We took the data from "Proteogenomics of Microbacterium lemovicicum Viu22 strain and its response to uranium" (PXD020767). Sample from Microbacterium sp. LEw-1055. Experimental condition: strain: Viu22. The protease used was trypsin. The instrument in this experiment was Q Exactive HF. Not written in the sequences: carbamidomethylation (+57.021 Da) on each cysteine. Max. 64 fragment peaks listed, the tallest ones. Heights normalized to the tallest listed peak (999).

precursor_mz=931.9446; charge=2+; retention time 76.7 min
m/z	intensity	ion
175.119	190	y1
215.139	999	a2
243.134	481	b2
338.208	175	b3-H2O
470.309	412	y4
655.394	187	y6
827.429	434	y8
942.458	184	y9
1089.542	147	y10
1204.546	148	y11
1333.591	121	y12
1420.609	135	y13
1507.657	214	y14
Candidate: ELLSSQ[Deamidated]DFDGDNAPVVR, 0.99
PTMs: deamidation on Q6; Molecular formula: C79H123N21O31; Calculated monoisotopic mass: 1861.8694 Da; Share of listed intensity explained: 100%; Cleavages seen: 11 of 16; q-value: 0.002; Precursor neutral mass: 1861.875 Da; Stretches of unproven order: E1-L2, G10-D11, N12-A13, P14-V16